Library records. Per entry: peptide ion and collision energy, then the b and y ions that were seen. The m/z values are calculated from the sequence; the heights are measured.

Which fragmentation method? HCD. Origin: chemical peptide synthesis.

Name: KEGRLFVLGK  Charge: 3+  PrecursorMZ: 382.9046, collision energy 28
147.113=21 (y(1)), 204.134=34 (y(2)), 317.218=15 (y(3)), 366.214=6 (b(6)++), 415.748=10 (b(7)++)
416.287=3 (y(4)), 445.285=29 (y(8)++), 472.290=4 (b(8)++), 500.801=14 (b(9)++), 509.806=100 (y(9)++)
563.355=2 (y(5)), 676.439=2 (y(6)), 731.420=4 (b(6)), 830.488=7 (b(7))

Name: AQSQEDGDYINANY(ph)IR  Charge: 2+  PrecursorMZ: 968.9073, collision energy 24
175.119=13 (y(1)), 200.103=21 (b(2)), 287.135=6 (b(3)), 288.203=14 (y(2)), 415.194=7 (b(4))
531.233=16 (y(3)), 544.236=14 (b(5)), 645.276=24 (y(4)), 659.263=13 (b(6)), 716.313=37 (y(5))
761.814=4 (y(12)++), 825.843=12 (y(13)++), 830.356=100 (y(6)), 869.359=53 (y(14)++), 933.389=5 (y(15)++)
943.440=37 (y(7)), 994.375=15 (b(9)), 1106.503=35 (y(8)), 1107.459=27 (b(10)), 1221.502=18 (b(11))
1278.551=34 (y(10)), 1292.539=7 (b(12)), 1393.578=35 (y(11)), 1522.621=17 (y(12)), 1737.712=9 (y(14))

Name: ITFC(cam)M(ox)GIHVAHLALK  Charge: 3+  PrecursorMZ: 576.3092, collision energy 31
147.113=19 (y(1)), 215.139=34 (b(2)), 260.197=17 (y(2)), 331.234=14 (y(3)), 444.318=3 (y(4))
444.774=4 (y(8)++), 529.827=10 (y(10)++), 581.377=6 (y(5)), 603.345=15 (y(11)++), 642.305=4 (b(11)++)
652.414=13 (y(6)), 683.360=46 (y(12)++), 734.365=5 (b(13)++), 751.482=10 (y(7)), 756.894=100 (y(13)++)
807.418=82 (y(14)++), 888.541=24 (y(8)), 1058.647=10 (y(10))

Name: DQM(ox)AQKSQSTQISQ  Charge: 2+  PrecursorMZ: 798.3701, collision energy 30
147.076=43 (y(1)), 234.108=100 (y(2)), 244.093=23 (b(2)), 347.193=20 (y(3)), 391.128=24 (b(3))
462.165=11 (b(4)), 561.248=8 (b(10)++), 590.224=12 (b(5)), 625.278=16 (b(11)++), 681.820=10 (b(12)++)
878.421=7 (y(8)), 933.409=16 (b(8)), 1006.516=11 (y(9)), 1020.441=7 (b(9)), 1134.575=7 (y(10))
1205.612=7 (y(11)), 1249.548=13 (b(11)), 1362.632=10 (b(12))

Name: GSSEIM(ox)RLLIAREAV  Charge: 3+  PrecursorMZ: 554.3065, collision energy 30
118.086=11 (y(1)), 145.061=21 (b(2)), 189.123=3 (y(2)), 318.166=3 (y(3)), 329.698=7 (y(6)++)
389.182=8 (b(7)++), 445.724=8 (b(8)++), 474.267=6 (y(4)), 502.266=3 (b(9)++), 520.832=16 (y(9)++)
545.304=51 (y(5)), 594.350=37 (y(10)++), 650.892=75 (y(11)++), 658.388=100 (y(6)), 715.413=46 (y(12)++)
758.929=96 (y(13)++), 771.472=28 (y(7)), 777.356=9 (b(7)), 884.556=5 (y(8)), 890.440=13 (b(8))
1003.524=8 (b(9))